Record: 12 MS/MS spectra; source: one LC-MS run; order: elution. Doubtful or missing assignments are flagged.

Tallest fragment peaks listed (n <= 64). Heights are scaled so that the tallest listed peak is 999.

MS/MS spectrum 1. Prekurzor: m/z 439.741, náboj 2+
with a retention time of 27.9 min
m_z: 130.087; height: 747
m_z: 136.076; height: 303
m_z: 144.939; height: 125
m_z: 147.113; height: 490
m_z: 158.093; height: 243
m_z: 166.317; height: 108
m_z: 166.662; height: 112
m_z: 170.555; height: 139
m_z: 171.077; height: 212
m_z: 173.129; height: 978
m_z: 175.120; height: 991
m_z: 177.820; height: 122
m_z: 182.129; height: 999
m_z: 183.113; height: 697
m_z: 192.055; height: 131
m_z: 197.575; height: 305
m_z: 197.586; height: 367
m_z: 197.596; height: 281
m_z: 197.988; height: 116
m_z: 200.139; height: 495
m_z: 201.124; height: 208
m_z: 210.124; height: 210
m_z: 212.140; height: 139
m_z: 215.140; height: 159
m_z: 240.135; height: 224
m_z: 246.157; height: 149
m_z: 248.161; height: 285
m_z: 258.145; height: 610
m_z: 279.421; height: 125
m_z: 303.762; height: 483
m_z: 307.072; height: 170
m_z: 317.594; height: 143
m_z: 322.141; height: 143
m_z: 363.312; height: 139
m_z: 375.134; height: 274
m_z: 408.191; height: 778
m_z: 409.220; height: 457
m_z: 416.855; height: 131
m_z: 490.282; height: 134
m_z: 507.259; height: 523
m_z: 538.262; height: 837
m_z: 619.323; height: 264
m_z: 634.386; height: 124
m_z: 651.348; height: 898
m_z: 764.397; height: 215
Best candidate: QVIEYAR
Confidence: 90%
Peaks accounted for:
136.076 → imm(Y)
158.093 → y1-NH3
175.120 → y1
200.139 → a2
210.124 → b2-H2O
246.157 → y2
409.220 → y3
538.262 → y4
651.348 → y5

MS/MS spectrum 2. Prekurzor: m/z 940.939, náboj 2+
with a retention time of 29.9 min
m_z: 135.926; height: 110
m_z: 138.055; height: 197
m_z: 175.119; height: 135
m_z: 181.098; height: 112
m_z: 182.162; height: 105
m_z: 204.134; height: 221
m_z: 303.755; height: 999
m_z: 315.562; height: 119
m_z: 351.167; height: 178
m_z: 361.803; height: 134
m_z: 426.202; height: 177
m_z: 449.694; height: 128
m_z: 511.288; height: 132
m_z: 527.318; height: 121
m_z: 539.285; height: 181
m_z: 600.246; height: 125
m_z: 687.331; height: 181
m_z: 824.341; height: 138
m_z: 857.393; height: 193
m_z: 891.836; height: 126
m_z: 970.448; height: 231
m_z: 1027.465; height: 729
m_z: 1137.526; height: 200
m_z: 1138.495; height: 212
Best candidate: unknown

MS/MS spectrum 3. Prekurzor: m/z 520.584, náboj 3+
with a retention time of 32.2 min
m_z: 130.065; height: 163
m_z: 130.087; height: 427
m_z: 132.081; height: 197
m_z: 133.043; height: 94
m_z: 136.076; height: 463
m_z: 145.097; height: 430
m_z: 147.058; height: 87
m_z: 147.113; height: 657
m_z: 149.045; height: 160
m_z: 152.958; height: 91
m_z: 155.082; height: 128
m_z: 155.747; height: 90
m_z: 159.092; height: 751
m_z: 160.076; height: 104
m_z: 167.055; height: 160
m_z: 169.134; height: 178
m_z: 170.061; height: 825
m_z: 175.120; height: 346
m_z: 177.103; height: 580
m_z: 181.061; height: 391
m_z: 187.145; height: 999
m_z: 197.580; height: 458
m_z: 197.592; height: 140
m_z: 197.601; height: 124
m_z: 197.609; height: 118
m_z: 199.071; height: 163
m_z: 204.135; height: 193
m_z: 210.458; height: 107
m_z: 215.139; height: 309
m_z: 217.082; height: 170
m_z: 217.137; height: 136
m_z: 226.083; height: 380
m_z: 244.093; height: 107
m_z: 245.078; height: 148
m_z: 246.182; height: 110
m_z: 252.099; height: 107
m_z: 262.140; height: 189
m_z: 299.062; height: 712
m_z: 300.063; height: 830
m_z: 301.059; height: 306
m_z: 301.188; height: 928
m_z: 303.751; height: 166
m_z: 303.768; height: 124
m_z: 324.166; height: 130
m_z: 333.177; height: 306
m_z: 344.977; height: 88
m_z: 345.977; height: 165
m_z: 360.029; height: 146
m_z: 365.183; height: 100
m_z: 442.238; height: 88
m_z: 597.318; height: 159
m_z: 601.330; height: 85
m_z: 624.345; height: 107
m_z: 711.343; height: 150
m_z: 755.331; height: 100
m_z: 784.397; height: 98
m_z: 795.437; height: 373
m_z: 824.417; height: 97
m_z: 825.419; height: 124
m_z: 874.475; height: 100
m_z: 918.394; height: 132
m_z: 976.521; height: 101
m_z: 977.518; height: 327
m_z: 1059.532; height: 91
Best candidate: not identified

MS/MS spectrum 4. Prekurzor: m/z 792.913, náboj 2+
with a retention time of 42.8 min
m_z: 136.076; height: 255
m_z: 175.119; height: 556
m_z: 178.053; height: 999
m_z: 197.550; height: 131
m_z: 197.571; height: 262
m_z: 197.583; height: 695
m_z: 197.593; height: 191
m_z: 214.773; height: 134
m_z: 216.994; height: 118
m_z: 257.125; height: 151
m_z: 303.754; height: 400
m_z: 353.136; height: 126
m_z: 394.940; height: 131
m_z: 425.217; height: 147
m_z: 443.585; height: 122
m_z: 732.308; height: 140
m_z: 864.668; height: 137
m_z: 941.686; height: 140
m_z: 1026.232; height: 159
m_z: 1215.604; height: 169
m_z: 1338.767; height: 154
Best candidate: no reliable match

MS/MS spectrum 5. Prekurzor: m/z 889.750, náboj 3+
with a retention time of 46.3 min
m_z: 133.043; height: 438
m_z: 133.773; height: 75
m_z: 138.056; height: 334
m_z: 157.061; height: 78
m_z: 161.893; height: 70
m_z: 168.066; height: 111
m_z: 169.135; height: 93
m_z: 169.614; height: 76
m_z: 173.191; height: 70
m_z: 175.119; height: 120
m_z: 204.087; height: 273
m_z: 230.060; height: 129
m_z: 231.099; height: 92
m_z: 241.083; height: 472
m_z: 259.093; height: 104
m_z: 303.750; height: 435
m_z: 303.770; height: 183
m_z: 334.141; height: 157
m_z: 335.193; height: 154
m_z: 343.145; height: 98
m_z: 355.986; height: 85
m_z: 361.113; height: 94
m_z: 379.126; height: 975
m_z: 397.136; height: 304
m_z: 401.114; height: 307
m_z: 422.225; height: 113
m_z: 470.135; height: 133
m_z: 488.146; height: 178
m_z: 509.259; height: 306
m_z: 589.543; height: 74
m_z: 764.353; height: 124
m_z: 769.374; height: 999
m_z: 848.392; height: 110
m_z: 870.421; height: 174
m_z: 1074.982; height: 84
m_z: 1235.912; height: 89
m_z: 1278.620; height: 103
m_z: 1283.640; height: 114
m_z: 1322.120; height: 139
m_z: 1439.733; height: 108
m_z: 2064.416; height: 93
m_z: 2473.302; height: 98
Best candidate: unknown

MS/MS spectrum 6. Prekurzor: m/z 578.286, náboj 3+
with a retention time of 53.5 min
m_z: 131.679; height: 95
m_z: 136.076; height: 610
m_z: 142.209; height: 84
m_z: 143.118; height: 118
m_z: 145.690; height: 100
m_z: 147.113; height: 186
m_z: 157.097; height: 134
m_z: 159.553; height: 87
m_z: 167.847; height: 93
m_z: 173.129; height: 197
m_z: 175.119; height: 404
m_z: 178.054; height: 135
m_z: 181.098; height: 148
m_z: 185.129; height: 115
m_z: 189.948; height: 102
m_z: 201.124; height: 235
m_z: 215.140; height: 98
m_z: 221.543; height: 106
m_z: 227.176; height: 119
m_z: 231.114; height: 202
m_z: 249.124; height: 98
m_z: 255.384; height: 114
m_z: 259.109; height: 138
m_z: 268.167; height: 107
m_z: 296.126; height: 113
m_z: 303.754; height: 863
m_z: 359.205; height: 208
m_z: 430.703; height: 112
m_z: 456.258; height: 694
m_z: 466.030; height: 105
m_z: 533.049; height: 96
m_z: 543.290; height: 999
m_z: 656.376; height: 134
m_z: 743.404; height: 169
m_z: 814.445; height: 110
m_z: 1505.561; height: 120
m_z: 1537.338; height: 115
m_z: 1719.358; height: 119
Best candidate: EFDPTITDASLSPPSR
Confidence: 90%
Peaks accounted for:
175.119 → y1
249.124 → a2
259.109 → b2-H2O
359.205 → y3
456.258 → y4
543.290 → y5
656.376 → y6
743.404 → y7
814.445 → y8

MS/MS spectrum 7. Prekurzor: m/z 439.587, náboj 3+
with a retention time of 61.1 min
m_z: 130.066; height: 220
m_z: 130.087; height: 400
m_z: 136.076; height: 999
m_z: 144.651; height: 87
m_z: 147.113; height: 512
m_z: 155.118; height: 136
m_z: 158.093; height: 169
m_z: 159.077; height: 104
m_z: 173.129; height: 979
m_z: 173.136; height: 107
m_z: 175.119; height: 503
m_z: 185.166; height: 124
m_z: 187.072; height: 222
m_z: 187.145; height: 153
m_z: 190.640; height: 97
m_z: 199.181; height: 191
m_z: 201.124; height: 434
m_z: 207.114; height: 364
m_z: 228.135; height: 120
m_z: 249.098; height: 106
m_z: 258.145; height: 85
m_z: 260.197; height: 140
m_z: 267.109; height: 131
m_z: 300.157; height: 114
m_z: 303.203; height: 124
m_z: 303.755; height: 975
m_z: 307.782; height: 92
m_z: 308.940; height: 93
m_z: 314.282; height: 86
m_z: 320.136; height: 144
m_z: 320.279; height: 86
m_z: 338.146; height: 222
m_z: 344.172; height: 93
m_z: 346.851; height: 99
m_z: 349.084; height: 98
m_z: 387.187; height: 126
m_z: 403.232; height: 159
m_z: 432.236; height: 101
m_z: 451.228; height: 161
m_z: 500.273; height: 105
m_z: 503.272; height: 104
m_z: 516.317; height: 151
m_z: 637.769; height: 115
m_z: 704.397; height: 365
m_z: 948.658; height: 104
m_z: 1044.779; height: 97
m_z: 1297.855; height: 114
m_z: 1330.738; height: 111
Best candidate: SLGELISTLNAAK
Confidence: 99%
Peaks accounted for:
130.087 → y1-NH3
147.113 → y1
173.129 → a2
201.124 → b2
258.145 → b3
300.157 → LGE internal
387.187 → b4
403.232 → y4
500.273 → b5
516.317 → y5
704.397 → y7

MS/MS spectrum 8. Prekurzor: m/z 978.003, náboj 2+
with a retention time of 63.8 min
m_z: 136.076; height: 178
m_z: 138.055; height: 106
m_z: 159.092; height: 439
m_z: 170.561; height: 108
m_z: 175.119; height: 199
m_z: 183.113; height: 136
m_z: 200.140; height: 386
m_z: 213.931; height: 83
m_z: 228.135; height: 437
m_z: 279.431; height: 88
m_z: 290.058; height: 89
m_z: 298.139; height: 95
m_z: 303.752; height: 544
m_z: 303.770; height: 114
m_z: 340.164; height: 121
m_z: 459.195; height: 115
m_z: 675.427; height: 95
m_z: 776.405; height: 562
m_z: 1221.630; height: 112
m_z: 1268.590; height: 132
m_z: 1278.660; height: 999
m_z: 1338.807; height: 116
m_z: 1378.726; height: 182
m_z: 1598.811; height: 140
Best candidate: unidentified

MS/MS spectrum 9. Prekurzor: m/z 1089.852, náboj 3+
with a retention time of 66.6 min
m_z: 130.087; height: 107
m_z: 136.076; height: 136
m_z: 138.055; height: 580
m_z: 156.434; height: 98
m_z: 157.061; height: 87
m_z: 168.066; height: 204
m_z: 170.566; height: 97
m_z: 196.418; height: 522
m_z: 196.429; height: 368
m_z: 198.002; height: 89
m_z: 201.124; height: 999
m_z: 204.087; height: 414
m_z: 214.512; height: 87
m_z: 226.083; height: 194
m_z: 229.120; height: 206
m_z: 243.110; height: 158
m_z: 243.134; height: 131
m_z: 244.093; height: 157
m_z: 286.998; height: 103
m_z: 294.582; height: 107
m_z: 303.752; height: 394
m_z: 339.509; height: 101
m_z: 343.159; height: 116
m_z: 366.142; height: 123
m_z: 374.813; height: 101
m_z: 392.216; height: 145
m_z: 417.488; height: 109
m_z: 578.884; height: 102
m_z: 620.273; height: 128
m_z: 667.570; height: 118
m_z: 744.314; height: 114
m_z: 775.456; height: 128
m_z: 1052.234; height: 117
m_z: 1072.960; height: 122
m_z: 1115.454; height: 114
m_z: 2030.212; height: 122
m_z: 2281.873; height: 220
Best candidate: none found

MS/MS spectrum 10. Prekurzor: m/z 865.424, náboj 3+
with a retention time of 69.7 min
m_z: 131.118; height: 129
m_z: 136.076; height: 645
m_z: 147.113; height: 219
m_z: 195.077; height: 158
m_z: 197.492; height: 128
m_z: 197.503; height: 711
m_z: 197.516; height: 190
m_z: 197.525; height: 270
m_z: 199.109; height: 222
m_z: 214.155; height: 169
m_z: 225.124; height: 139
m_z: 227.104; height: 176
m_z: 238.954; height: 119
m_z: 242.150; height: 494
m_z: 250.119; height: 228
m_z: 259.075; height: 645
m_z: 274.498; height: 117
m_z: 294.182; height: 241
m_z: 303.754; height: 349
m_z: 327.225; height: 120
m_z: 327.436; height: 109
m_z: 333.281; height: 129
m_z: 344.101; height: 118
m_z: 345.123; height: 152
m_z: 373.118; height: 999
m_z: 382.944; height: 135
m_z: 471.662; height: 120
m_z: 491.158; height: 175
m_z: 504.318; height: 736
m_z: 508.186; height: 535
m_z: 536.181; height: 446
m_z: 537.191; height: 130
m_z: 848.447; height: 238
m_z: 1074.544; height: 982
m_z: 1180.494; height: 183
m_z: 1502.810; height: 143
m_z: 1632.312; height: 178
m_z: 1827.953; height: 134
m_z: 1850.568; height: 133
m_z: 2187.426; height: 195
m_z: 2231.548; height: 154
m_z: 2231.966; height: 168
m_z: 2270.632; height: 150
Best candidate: (pyro)-QM(ox)NYSTNTQIQVLPEGGETPIFK
Confidence: 90%
Peaks accounted for:
136.076 → imm(Y)
147.113 → y1
195.077 → b2-CH4SO
199.109 → TP internal
214.155 → QI-CO internal
227.104 → PE internal
242.150 → QI internal
259.075 → b2
294.182 → y2
345.123 → a3
373.118 → b3
504.318 → y4
508.186 → a4
536.181 → b4
848.447 → y8
1074.544 → y10
1180.494 → b10

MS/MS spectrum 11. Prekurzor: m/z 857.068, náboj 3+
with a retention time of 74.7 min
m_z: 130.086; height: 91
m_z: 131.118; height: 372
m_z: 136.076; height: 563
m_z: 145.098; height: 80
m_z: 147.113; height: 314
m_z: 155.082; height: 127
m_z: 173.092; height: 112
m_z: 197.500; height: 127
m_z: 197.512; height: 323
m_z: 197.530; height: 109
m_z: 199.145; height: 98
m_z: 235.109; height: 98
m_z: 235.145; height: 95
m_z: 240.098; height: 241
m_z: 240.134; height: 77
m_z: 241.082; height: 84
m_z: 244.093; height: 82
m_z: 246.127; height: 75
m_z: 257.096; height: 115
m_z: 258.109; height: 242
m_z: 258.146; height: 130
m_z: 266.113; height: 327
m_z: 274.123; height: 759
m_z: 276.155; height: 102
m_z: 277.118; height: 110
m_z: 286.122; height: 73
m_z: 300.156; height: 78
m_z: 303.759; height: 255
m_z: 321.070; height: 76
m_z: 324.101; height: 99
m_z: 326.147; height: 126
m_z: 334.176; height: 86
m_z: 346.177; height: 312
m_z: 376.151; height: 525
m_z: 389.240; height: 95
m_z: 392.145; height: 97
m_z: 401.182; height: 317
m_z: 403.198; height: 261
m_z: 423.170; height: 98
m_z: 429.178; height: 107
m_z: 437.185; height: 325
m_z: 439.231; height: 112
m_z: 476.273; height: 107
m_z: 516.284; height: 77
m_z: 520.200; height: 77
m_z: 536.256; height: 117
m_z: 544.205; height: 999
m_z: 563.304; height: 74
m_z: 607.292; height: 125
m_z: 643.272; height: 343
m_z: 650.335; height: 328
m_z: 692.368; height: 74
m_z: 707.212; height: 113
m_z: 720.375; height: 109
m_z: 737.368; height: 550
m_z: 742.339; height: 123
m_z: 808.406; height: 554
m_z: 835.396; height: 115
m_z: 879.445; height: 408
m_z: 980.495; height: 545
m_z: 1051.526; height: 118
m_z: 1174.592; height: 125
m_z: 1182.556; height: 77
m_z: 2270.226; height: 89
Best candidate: unassigned

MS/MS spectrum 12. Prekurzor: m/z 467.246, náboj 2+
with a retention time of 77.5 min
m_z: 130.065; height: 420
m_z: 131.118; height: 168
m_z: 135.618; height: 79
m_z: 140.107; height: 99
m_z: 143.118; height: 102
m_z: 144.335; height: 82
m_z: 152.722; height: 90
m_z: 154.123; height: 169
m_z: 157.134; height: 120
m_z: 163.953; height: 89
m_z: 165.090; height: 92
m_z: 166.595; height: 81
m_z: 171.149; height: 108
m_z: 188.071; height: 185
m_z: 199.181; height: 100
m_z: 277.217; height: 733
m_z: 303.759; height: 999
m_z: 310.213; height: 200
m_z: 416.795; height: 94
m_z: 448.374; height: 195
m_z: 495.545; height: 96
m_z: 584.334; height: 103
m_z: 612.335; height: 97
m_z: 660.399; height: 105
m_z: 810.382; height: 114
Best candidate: no peptide assigned

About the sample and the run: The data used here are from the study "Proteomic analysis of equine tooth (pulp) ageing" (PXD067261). The sample comes from Equus caballus. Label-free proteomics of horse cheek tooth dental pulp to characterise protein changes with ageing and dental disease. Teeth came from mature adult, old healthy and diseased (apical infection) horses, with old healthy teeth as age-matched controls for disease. Conditions of this sample: material: dental pulp of cheek tooth; extract: guanidine hydrochloride extract. Proteolytic enzyme: trypsin. The data come from Q Exactive HF.